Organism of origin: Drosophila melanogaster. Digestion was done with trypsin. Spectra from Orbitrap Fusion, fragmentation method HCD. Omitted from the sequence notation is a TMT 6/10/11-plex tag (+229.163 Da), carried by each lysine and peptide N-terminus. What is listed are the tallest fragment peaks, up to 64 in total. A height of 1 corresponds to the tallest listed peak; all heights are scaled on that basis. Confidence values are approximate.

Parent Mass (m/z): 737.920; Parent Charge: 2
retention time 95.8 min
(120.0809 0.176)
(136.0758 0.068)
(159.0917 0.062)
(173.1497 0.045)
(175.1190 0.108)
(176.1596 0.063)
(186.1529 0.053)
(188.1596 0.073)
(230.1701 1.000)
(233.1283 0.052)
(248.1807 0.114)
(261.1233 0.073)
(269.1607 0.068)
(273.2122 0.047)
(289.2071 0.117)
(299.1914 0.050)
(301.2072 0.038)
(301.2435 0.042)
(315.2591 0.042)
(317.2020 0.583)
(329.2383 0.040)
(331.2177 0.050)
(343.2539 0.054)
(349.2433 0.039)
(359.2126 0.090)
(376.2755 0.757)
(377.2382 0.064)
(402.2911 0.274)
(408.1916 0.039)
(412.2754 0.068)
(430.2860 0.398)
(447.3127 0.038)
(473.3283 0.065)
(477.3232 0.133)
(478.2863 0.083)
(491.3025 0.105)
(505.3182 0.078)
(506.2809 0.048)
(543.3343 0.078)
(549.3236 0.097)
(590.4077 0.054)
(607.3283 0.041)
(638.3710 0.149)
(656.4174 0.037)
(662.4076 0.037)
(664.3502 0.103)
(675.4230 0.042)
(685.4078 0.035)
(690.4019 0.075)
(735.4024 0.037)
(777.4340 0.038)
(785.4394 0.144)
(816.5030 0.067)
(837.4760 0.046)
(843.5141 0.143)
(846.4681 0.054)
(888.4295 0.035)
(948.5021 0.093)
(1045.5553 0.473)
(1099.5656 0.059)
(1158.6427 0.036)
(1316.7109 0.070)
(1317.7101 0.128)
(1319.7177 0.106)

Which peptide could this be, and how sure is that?
SIPYFFDK (0.99)

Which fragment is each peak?
120.0809 -> imm. F | 136.0758 -> imm. Y | 230.1701 -> intact tag | 233.1283 -> internal PY-CO | 261.1233 -> internal PY | 289.2071 -> a1 | 317.2020 -> b1 | 376.2755 -> y1 | 402.2911 -> a2 | 408.1916 -> internal PYF | 412.2754 -> b2-H2O | 430.2860 -> b2 | 491.3025 -> y2 | 638.3710 -> y3 | 662.4076 -> a4 | 690.4019 -> b4 | 785.4394 -> y4 | 837.4760 -> b5 | 948.5021 -> y5 | 1045.5553 -> y6 | 1099.5656 -> b7 | 1158.6427 -> y7